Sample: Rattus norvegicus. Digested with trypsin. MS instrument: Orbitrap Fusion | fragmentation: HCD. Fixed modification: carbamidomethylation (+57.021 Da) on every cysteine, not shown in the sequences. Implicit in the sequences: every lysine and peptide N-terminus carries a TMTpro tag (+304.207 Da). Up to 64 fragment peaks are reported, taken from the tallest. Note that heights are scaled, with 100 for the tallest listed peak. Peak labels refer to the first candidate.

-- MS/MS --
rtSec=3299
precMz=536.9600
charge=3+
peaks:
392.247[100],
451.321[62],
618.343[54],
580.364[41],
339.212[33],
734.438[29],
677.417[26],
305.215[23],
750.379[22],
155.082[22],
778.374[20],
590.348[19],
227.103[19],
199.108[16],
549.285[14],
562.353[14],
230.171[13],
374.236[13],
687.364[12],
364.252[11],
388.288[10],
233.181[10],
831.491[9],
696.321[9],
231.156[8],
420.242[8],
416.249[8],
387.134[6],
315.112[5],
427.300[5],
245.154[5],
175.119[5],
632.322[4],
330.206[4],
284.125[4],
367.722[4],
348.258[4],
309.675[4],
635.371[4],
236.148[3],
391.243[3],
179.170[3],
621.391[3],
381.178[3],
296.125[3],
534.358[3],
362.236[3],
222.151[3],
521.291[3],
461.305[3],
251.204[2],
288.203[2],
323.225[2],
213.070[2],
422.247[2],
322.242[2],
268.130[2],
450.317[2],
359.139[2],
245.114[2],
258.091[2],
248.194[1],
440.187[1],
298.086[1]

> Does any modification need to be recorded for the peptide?
No, there is none to report.

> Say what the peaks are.
451.321 is y1 | 580.364 is y2 | 677.417 is y3 | 339.212 is y3++ | 734.438 is y4 | 367.722 is y4++ | 831.491 is y5 | 416.249 is y5++ | 392.247 is b1 | 618.343 is b3 | 778.374 is b4 | 562.353 is y2-H2O | 330.206 is y3-H2O++ | 364.252 is a1 | 461.305 is a2 | 590.348 is a3 | 750.379 is a4 | 155.082 is int PG | 199.108 is int PE-CO | 227.103 is int PE | 258.091 is int CP | 284.125 is int GPE | 315.112 is int CPG | 381.178 is int PGPE | 387.134 is int PEC | 305.215 is intact tag

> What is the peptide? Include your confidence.
SPECPGPEK
Assignment confidence: 0.99

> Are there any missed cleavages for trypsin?
There are none.

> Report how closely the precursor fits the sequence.
The calculated value is m/z 536.9564, and the resulting error is +6.7 ppm.

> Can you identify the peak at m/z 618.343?
The ion b3 accounts for m/z 618.343: the first 3 residues (SPE), charge 1+.